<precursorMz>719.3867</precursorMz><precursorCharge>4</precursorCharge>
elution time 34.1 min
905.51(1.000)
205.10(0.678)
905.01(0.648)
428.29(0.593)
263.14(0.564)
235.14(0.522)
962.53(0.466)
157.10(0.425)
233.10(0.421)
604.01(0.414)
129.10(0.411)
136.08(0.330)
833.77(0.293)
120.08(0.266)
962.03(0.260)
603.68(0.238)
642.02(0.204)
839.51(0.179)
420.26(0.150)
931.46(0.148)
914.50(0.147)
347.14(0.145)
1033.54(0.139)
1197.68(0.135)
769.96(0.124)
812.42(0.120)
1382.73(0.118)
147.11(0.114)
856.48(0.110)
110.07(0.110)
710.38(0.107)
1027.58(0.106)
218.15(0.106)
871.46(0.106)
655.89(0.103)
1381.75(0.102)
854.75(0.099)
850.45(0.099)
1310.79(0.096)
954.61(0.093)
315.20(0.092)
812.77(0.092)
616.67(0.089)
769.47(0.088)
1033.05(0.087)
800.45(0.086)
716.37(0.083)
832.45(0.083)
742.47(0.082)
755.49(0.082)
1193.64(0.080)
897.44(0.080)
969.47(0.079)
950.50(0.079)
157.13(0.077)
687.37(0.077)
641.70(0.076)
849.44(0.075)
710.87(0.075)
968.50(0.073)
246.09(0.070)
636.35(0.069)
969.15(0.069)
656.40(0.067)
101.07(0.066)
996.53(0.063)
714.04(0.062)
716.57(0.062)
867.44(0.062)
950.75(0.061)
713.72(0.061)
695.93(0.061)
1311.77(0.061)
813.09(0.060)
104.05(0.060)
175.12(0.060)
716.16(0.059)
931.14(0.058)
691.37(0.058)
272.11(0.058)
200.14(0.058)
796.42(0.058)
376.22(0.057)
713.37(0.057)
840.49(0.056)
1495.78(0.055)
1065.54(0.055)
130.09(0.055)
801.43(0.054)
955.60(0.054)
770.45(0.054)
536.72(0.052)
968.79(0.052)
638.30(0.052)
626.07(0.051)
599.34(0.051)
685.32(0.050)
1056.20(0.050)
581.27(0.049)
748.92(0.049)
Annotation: y1 147.11, y2 218.15, y3 315.20, y6 687.37, y7 800.45, y8 914.50, y9 1027.58, y11 1197.68, y11²⁺ 599.34, y12 1310.79, y12²⁺ 655.89, y20²⁺ 1065.54, y24³⁺ 833.77, y25³⁺ 871.46, b2 263.14, b3 376.22, y1-H2O 129.10, y1-NH3 130.09, y2-H2O 200.14, y20-CH4SO²⁺ 1033.54, a2 235.14, imm M 104.05, imm Y 136.08
Call: VYLPSGKDAEGNM(ox)SVLGILNLDKEPAK
Confidence in the match: good
Modifications: oxidation on M13
Elemental formula: C126H208N32O42S
Precursor mass error: +11.5 ppm
Intensity explained: 26%
From protein: Band 7 protein (Amuc_1175, B2URB5)
Position in protein: 324-350
Species: Akkermansia muciniphila
Observed mass: 2873.518 Da
Residues the ladder does not order: V1-Y2, P4-K7, D8-V15, G17-I18, D22-E24

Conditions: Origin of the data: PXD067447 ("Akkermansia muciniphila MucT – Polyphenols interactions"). Sample origin: Akkermansia muciniphila ATCC BAA-835. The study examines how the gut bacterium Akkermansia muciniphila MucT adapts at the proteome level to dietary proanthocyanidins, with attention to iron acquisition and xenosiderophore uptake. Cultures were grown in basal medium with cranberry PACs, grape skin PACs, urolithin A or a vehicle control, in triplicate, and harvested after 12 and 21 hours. The digest was prepared with trypsin. The measurements used Orbitrap Exploris 480 as the mass spectrometer and HCD for fragmentation.